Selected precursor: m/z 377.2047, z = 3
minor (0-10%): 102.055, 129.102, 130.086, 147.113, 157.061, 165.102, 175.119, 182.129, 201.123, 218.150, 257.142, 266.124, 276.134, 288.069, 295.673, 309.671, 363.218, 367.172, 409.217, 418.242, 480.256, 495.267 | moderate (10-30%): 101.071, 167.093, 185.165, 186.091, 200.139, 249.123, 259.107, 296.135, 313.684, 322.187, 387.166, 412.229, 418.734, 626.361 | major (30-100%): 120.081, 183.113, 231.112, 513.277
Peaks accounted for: immonium F = 120.081; y4 = 513.277; immonium Q = 101.071; int(TH[Carbamidomethyl]) = 296.135; y5 = 626.361; y5^2 = 313.684; y7-NH3^2 = 418.734; y3 = 412.229; a2 = 249.123; b2-H2O = 259.107; b3-H2O = 387.166; y2-H2O = 200.139; y1-H2O = 129.102; y7-H2O^2 = 418.242; int(TH[Carbamidomethyl]A) = 367.172; y4^2 = 257.142; int(H[Carbamidomethyl]A) = 266.124; y1 = 147.113; y2 = 218.150; int(FQ) = 276.134; a1 = 102.055; y1-NH3 = 130.086; int(LTH[Carbamidomethyl]) = 409.217; int(LTH[Carbamidomethyl]A) = 480.256; y2-NH3 = 201.123; y4-H2O = 495.267; y6^2 = 363.218
Suggested sequence: EFQVLTH[Carbamidomethyl]AK
Certainty: probable
Formula: C51H80N14O15
Theoretical neutral mass: 1128.5928 Da
Backbone bonds with an ion: 6 of 8

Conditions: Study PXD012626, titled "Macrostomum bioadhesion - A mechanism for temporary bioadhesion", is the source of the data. Species: Macrostomum lignano. Recorded for this sample: strain: DV1; material: adhesive footprints. Proteolysis was carried out with trypsin. The instrument was Q Exactive, and the fragmentation method was HCD.